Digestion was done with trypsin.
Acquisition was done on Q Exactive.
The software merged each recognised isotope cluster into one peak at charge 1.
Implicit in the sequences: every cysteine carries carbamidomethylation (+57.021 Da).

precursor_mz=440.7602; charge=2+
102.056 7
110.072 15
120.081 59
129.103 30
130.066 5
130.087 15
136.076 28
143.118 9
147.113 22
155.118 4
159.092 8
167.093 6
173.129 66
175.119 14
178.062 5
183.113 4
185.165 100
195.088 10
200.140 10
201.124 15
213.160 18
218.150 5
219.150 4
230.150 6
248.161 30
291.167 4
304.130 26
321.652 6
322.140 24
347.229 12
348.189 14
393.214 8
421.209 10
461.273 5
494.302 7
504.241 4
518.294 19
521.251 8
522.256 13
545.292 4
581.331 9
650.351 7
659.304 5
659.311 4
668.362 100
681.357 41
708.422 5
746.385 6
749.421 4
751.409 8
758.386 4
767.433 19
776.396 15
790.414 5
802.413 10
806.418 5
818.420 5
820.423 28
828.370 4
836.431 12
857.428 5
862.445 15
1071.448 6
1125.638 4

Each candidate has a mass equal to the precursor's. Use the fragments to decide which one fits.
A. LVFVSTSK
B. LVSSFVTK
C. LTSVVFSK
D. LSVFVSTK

B, sequence LVSSFVTK.

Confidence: high
Interpreted peaks:
mz,ion
185.165,a2
668.362,y6
173.129,VT-CO internal
120.081,Imm-F
248.161,y2
129.103,y1-H2O
304.130,SSF-H2O internal
322.140,SSF internal
147.113,y1
767.433,y7
213.160,b2
201.124,VT internal
130.087,y1-NH3
348.189,FVT internal
347.229,y3
421.209,VSSF internal
581.331,y5
650.351,y6-H2O
494.302,y4
230.150,y2-H2O
291.167,y5²⁺
183.113,VT-H2O internal
749.421,y7-H2O